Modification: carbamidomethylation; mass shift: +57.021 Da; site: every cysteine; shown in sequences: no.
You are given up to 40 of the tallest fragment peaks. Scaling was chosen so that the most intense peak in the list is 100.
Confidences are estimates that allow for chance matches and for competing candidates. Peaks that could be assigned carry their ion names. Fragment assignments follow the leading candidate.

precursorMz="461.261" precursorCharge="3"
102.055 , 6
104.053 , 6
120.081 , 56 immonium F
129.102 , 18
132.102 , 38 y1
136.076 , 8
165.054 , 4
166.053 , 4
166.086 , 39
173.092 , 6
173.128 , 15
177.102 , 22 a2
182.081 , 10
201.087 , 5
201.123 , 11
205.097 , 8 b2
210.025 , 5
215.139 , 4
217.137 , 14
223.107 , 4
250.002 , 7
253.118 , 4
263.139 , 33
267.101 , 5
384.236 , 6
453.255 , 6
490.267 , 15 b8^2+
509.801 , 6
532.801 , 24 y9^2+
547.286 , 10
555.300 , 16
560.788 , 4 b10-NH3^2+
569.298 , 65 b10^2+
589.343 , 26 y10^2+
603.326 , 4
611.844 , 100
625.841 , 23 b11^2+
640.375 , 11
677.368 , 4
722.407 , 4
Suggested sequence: GFLPRHRDTGIL
Est. probability: 90%
Chemical formula: C62H100N20O16
Intensity explained: 43%
Bond coverage: 5 of 11
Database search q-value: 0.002
Protein's organism: Homo sapiens
Residues whose order the peaks leave open: G1-F2, P4-D8, T9-G10

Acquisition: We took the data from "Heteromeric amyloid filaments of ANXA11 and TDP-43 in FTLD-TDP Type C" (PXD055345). Species: Homo sapiens. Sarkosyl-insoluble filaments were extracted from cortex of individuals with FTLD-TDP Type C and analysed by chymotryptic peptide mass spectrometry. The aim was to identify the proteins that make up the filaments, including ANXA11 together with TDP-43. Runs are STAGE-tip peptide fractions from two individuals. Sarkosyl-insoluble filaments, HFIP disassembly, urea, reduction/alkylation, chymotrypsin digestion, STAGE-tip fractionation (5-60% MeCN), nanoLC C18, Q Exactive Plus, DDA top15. The sample: material: prefrontal cortex, sarkosyl-insoluble filament extract; clinical group: FTLD-TDP type C; extract: sarkosyl-insoluble, chymotrypsin digest; fraction: 2. The proteins underwent chymotrypsin digestion. MS/MS on Q Exactive Plus, fragmentation by HCD.